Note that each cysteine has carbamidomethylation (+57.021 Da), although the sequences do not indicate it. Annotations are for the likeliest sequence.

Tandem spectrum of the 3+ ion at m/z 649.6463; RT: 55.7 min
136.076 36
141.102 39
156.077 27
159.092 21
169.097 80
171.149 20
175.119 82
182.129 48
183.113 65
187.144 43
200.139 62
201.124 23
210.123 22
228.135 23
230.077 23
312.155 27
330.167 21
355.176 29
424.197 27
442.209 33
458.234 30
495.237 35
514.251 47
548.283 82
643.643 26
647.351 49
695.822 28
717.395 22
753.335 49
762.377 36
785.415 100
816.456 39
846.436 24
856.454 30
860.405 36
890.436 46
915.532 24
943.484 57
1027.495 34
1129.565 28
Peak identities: imm(Y) (136.076); y(1) (175.119); internal VT-18 (183.113); a(2) (200.139); internal VT (201.124); b(2)-18 (210.123); b(2) (228.135); b(3)-17 (312.155); internal TLD (330.167); y(8)(2+) (514.251); y(4) (548.283); prec-18(3+) (643.643); y(5) (647.351); y(11)(2+) (695.822); y(12)(2+) (753.335); y(6) (762.377); y(14)(2+) (860.405); y(7) (890.436); y(8) (1027.495)
Best candidate: QVTLDAYEHQDVPFER (99%)
Mods: none; Molecular formula: C86H127N23O29; Calculated monoisotopic mass: 1945.9170 Da; Bond coverage: 9 of 15; Taxon: Myxococcus xanthus; Observed mass: 1945.917 Da; Stretches of unproven order: Q1-V2, T3-L4, A6-E8, P13-E15

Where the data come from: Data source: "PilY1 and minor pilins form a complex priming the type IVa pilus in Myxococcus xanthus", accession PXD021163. The sample was sourced from Myxococcus xanthus DK 1622. The sample: strain: DK1622 derivative. Digestion of the proteins employed trypsin. Recorded on Q Exactive.